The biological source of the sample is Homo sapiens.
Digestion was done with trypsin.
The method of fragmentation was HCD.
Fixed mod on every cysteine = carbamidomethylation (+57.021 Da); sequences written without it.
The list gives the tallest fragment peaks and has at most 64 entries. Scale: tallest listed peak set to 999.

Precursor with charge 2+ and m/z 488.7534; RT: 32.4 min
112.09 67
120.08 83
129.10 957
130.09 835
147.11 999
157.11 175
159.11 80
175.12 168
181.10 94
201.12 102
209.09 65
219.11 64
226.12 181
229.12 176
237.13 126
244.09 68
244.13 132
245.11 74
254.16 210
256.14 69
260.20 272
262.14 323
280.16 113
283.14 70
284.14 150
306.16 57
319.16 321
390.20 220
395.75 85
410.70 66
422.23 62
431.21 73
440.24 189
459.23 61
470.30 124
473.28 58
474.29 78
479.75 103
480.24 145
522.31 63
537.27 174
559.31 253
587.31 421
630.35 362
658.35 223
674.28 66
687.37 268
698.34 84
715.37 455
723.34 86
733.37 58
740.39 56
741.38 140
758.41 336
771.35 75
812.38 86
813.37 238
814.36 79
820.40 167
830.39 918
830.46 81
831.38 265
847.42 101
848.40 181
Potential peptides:
- RPWFAGDK (60%)
- RPWFAGN(deam)K (30%)
More than one sequence is compatible with the scan.
Measured neutral mass: 975.492 Da
Peak labels under the best match:
147.11	y1
262.14	y2
319.16	y3
390.20	y4
537.27	y5
723.34	y6
820.40	y7
410.70	y7++
254.16	b2
440.24	b3
587.31	b4
658.35	b5
715.37	b6
830.39	b7
129.10	y1-H2O
130.09	y1-NH3
244.13	y2-H2O
245.11	y2-NH3
237.13	b2-NH3
422.23	b3-H2O
698.34	b6-NH3
812.38	b7-H2O
813.37	b7-NH3
559.31	a4
630.35	a5
687.37	a6
479.75	p-H2O++
480.24	p-NH3++
219.11	internal FA
244.09	internal AGD
256.14	internal PW-CO
284.14	internal PW
431.21	internal PWF
112.09	imm(R-NH3)
120.08	imm(F)